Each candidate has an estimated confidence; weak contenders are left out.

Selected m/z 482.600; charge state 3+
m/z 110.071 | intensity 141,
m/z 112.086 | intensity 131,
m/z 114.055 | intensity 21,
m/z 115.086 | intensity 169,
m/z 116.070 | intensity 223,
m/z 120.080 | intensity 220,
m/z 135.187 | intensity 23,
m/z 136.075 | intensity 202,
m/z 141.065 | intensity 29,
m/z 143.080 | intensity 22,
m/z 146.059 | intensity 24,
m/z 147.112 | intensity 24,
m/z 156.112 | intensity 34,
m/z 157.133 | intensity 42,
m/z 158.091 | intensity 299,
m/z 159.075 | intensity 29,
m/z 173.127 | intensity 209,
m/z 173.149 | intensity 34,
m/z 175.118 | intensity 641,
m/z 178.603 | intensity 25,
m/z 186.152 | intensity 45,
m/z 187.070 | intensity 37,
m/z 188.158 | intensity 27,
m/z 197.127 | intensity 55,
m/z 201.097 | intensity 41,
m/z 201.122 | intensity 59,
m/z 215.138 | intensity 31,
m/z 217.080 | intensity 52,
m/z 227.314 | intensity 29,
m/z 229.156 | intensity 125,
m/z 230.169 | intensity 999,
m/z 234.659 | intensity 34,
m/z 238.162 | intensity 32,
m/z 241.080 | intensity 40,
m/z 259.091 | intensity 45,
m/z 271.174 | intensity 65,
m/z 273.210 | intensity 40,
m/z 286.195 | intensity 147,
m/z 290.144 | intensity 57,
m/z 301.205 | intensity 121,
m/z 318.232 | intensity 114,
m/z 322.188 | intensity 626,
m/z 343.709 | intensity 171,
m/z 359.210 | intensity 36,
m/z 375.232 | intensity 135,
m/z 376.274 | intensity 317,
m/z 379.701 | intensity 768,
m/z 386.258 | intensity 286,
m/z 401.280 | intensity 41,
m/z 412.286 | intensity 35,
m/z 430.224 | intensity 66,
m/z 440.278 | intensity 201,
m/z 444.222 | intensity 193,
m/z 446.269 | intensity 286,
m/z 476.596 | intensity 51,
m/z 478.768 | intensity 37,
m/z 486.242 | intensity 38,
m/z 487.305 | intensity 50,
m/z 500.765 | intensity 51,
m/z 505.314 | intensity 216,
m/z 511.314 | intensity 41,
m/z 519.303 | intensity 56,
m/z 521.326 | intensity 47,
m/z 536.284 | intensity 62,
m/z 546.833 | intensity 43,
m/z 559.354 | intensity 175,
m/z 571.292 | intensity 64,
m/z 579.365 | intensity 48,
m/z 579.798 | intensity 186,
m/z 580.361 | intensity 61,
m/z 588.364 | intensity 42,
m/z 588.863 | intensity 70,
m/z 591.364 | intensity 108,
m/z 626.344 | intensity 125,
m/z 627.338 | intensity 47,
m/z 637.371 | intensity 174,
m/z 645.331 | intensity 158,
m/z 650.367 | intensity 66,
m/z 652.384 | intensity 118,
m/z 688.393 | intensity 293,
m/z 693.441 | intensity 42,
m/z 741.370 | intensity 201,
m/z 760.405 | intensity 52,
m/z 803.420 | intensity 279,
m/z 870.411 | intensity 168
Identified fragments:
* 175.118 = y1
* 375.232 = y3
* 446.269 = y4
* 559.354 = y5
* 688.393 = y6
* 803.420 = y7
* 301.205 = b1
* 229.156 = b2 2+
* 322.188 = b4 2+
* 379.701 = b5 2+
* 444.222 = b6 2+
* 500.765 = b7 2+
* 536.284 = b8 2+
* 579.798 = b9 2+
* 158.091 = y1-NH3
* 271.174 = y2-NH3
* 486.242 = y9-H2O 2+
* 440.278 = b2-NH3
* 511.314 = b3-NH3
* 626.344 = b4-NH3
* 741.370 = b5-NH3
* 870.411 = b6-NH3
* 627.338 = b10-H2O 2+
* 273.210 = a1
* 476.596 = prec-H2O 3+
* 141.065 = AS-H2O internal
* 159.075 = AS internal
* 173.127 = SL-CO internal
* 187.070 = AD internal
* 201.122 = SL internal
* 112.086 = imm(R-NH3)
* 230.169 = intact tag
Rank 1: (tmt)-ARADDELASLR - 99%
PTMs: a TMT 6/10/11-plex tag on the N-terminus
Explained intensity: 61%
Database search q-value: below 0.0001
Source protein: Nestin (Nes, P21263)
Residues: 54-64
Protein's organism: Rattus norvegicus
Stretches of unproven order: A3-D4

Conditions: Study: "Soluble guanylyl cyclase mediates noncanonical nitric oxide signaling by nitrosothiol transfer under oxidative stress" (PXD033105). Species listed for the study: Mus musculus and Rattus norvegicus. Enzymatic digestion was performed using trypsin. Instrument | Q Exactive HF.